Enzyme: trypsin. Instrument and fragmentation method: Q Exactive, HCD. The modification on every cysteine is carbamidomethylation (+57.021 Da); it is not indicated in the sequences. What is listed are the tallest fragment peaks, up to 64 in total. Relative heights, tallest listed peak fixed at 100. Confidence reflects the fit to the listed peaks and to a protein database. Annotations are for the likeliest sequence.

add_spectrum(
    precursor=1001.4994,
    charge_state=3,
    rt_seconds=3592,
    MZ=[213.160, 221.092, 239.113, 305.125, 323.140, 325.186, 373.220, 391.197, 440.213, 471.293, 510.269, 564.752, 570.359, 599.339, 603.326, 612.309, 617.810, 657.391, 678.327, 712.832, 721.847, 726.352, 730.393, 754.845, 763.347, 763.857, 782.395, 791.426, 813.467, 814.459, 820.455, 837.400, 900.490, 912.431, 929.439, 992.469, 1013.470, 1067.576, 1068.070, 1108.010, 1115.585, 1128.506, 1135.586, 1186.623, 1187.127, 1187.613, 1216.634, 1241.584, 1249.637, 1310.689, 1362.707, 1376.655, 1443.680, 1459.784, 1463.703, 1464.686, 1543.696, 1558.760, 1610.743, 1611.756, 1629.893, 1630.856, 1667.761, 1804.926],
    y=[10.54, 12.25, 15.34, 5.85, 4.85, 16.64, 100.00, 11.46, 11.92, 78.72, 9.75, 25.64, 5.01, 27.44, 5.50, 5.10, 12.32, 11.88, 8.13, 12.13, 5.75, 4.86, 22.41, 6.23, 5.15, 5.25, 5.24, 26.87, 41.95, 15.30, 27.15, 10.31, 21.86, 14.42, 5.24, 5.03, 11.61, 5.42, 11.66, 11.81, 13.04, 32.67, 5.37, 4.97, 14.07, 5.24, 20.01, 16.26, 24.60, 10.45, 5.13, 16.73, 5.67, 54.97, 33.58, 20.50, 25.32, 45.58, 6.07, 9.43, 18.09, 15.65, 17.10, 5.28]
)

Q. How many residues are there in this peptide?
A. The peptide is 27 residues long.

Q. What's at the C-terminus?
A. K (lysine).

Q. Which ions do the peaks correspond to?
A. y4 = 471.293 | y5 +V = 570.359 | y6 +S = 657.391 | y7 +Y = 820.455 | y10 +DTV = 1135.586 | y11 +N = 1249.637 | y12 +I = 1362.707 | y13 +P = 1459.784 | y13²⁺ = 730.393 | b6 = 612.309 | b7 +N = 726.352 | b8 +W = 912.431 | b9 +T = 1013.470 | b10 +D = 1128.506 | b10²⁺ = 564.752 | b11 +I = 1241.584 | b12²⁺ +N = 678.327 | b13²⁺ +S = 721.847 | b14 +T = 1543.696 | b13-H2O²⁺ = 712.832 | b14-H2O²⁺ = 763.347 | b14-NH3²⁺ = 763.857 | int(PIN) = 325.186 | int(PIND) = 440.213

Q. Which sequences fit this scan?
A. RPVGSDNWTDINSTPINDTVYSVPNLK (prob. 99%)

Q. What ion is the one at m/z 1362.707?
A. mz=1362.707; ion=y12; description=the last 12 residues (INDTVYSVPNLK), charge 1+